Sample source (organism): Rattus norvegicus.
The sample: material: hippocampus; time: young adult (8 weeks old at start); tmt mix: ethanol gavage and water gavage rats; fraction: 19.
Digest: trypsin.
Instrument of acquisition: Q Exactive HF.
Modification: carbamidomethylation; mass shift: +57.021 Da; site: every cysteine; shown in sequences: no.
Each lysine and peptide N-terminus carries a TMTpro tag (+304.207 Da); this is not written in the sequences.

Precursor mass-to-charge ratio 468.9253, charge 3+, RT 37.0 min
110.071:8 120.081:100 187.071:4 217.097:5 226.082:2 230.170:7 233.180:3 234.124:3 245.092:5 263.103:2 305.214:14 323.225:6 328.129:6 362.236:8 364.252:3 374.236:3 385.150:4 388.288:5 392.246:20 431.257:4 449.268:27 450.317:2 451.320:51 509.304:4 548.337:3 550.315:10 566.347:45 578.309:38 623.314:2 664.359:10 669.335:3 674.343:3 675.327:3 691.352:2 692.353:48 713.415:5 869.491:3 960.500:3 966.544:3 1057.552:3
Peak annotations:
mz,ion
120.08,imm. F
187.07,int GE
263.10,int FD
305.21,intact tag
364.25,a(1)
392.25,b(1)
431.26,b(2)-H2O
449.27,b(2)
451.32,y(1)
548.34,y(2)-H2O
550.32,a(3)
566.35,y(2)
578.31,b(3)
664.36,a(4)
674.34,b(4)-H2O
675.33,b(4)-NH3
692.35,b(4)
713.42,y(3)
Candidate sequences:
1. SGENFDK [99%]
Molecular formula: C49[13C]14H99N11[15N]4O20; Share of listed intensity explained: 81%; Bonds covered: 6 of 6; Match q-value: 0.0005; Protein match: Protein kinase C gamma type (Prkcg, P63319); Position in protein: 639-645; Organism: Rattus norvegicus; Observed mass: 1403.754 Da